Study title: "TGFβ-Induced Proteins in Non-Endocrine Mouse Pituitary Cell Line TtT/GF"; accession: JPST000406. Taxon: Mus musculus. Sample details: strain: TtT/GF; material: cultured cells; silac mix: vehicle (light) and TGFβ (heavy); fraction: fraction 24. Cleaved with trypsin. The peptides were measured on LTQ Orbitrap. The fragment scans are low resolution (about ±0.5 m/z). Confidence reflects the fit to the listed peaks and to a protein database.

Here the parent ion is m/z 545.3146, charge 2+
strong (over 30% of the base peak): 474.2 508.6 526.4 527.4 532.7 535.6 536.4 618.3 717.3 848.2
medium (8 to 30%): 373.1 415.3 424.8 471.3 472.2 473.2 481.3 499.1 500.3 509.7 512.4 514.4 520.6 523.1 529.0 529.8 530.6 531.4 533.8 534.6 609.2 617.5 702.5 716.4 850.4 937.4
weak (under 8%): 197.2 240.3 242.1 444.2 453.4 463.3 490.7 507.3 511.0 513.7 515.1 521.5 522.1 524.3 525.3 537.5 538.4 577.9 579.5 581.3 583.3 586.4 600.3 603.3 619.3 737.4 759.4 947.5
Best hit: AAVMVHQLSK(+6) (very strong, 99%)
Error: +3.5 ppm
Intensity explained: 32%
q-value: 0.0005
From protein: Catenin beta-1 (Ctnnb1, Q02248)
Position in protein: 171-180
Neutral mass: 1088.615 Da
Ion assignments: 242.1 b3, 373.1 b4, 424.8 y7^2, 444.2 a5, 463.3 y4-H2O, 472.2 b5, 474.2 y8^2, 481.3 y4, 581.3 a6, 600.3 y5-H2O, 609.2 b6, 618.3 y5, 619.3 y5+i, 717.3 y6, 737.4 b7, 848.2 y7, 850.4 b8, 937.4 b9, 947.5 y8